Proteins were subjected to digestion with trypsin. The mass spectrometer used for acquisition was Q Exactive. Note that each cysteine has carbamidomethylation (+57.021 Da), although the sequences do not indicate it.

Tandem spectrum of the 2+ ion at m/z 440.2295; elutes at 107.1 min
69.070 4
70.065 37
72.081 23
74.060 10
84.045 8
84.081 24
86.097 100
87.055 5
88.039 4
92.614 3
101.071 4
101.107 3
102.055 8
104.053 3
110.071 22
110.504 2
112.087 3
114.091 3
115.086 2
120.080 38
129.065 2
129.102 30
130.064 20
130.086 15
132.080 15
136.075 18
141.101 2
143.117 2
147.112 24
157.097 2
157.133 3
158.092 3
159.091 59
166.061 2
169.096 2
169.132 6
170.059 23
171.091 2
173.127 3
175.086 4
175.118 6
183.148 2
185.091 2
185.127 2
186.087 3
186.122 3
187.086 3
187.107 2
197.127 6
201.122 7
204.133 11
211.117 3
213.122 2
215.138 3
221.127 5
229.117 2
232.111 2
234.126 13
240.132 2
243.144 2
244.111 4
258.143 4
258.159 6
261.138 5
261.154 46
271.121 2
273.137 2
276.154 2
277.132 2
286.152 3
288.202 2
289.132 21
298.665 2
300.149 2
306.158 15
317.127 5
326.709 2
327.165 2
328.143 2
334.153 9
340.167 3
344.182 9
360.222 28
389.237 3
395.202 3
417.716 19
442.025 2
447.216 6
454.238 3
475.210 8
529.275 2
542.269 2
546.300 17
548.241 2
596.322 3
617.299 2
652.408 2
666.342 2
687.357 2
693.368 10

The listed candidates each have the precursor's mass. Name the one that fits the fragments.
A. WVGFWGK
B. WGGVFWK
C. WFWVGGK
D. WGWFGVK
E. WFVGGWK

It is C, WFWVGGK. b and y ions with a match: 4 for A, 3 for B, 7 for C, 3 for D and 4 for E.

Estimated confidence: 0.99
Annotated peaks: 72.081 -> Imm-V, 84.081 -> Imm-K-NH3, 101.107 -> Imm-K, 120.080 -> Imm-F, 129.102 -> y1-H2O, 130.086 -> y1-NH3, 147.112 -> y1, 159.091 -> Imm-W, 186.122 -> y2-H2O, 187.107 -> y2-NH3, 204.133 -> y2, 243.144 -> y3-H2O, 261.154 -> y3, 306.158 -> a2, 334.153 -> b2, 360.222 -> y4, 529.275 -> y5-NH3, 546.300 -> y5, 693.368 -> y6